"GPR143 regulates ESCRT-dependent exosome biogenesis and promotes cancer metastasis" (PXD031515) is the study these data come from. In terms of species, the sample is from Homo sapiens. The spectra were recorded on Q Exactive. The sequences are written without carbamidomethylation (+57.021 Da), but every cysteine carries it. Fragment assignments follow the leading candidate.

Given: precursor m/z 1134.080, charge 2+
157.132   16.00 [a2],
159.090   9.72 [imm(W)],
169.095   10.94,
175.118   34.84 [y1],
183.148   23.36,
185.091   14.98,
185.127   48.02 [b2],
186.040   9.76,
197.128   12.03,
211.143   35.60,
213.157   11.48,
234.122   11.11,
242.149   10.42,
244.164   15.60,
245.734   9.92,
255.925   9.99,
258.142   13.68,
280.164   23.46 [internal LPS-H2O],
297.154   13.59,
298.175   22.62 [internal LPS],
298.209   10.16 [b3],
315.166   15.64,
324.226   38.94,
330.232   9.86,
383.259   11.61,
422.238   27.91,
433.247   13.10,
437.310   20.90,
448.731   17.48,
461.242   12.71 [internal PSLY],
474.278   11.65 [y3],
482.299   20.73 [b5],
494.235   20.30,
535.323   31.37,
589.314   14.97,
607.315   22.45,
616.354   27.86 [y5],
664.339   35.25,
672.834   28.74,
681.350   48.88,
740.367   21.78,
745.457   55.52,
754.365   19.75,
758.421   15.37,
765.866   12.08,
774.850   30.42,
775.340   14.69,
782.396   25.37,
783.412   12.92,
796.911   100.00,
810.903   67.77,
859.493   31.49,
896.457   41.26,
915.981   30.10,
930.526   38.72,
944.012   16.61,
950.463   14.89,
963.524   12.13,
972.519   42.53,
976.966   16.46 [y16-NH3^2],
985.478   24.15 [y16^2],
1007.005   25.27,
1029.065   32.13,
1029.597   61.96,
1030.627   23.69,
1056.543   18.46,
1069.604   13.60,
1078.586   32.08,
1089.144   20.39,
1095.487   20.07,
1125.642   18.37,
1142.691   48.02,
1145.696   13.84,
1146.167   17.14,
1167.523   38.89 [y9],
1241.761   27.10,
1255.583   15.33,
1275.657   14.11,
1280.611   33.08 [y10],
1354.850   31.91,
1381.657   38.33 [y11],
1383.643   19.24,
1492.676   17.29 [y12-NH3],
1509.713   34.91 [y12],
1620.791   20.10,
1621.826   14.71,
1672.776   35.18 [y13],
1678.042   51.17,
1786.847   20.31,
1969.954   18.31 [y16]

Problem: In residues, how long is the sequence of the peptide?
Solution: 19 residues long.

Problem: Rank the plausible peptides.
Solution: IALPSLYQTLCFEDAALWR, probability 0.99

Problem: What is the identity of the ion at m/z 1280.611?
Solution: At m/z 1280.611 the ion is y10, which denotes the last 10 residues (LCFEDAALWR), charge 1+.